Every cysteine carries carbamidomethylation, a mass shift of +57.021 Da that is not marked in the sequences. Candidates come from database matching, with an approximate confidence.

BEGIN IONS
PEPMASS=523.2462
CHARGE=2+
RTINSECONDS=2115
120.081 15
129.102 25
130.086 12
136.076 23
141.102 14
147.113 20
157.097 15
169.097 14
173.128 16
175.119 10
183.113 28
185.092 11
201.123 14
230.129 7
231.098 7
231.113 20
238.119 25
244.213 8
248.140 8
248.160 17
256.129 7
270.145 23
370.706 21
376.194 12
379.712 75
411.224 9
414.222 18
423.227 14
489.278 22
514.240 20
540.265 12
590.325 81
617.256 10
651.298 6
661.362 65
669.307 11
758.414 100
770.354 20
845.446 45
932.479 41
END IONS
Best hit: QFTEEYTK
Reliability: 99%
Calculated mass: 1044.4764 Da; Precursor mass error: +1.4 ppm; Explained intensity: 23%; Protein: Heat shock protein 70, putative (EHI_197860, C4M8K8); Location: 128-135; Protein's organism: Entamoeba histolytica
Annotated peaks: {"F immonium": 120.081, "y1-H2O": 129.102, "y1-NH3": 130.086, "Y immonium": 136.076, "y1": 147.113, "a2": 248.140, "y2": 248.160, "y3": 411.224, "precursor-H2O++": 514.240, "y4": 540.265, "b5-H2O": 617.256, "y5-H2O": 651.298, "y5": 669.307, "y6": 770.354}

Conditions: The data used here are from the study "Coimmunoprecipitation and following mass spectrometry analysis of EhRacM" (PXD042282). The sample is from Entamoeba histolytica HM-1:IMSS. The sample: strain: HM-1:IMSS; material: trophozoites; genotype: HA-EhRacM overexpression; treatment: DSP crosslinking; medium: BIS medium; extract: anti-HA co-immunoprecipitation eluate. Digestion of the proteins employed trypsin. Note that the instrument was Orbitrap Fusion Lumos.